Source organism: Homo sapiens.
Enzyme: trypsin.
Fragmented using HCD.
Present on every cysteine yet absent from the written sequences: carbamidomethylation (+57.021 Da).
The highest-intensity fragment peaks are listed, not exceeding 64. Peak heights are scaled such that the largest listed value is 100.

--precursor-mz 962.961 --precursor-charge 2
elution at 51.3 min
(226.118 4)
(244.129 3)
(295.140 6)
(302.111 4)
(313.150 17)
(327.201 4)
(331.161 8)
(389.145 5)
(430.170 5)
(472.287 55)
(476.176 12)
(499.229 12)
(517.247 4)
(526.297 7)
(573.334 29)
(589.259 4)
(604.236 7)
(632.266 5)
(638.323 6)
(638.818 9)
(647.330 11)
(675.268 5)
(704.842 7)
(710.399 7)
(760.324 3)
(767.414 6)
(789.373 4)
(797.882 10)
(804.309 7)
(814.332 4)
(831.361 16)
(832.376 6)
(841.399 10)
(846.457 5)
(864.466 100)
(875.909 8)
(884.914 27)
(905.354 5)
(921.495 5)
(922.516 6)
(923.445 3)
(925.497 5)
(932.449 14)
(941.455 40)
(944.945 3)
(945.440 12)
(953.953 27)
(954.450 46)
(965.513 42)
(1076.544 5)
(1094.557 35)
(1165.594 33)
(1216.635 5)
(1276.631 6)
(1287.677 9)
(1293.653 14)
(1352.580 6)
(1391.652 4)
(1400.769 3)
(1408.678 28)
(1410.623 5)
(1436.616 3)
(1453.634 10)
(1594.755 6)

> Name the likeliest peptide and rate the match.
(carb)-LSSWDQAETPGHTPSLR
Probability correct: 99%
Could also be: none

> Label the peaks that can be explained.
  226.118 b2-H2O
  244.129 b2
  302.111 int WD
  313.150 b3-H2O
  331.161 b3
  389.145 int SWD
  430.170 int WDQ
  472.287 y4
  476.176 int SSWD
  499.229 b4-H2O
  573.334 y5
  632.266 b5
  638.323 y12-H2O 2+
  638.818 y12-NH3 2+
  647.330 y12 2+
  704.842 y13 2+
  710.399 y6
  760.324 b6
  767.414 y7
  789.373 y14-NH3 2+
  797.882 y14 2+
  814.332 b7-NH3
  831.361 b7
  841.399 y15 2+
  846.457 y8-H2O
  864.466 y8
  875.909 b16 2+
  884.914 y16 2+
  953.953 parent-H2O 2+
  954.450 parent-NH3 2+
  965.513 y9
  1076.544 y10-H2O
  1094.557 y10
  1165.594 y11
  1276.631 y12-NH3
  1293.653 y12
  1352.580 b12
  1391.652 y13-NH3
  1408.678 y13
  1436.616 b13-NH3
  1453.634 b13
  1594.755 y14

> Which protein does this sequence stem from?
Splicing factor 3B subunit 1 (SF3B1, O75533), residues 215 to 231.

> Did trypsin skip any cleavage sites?
None were missed.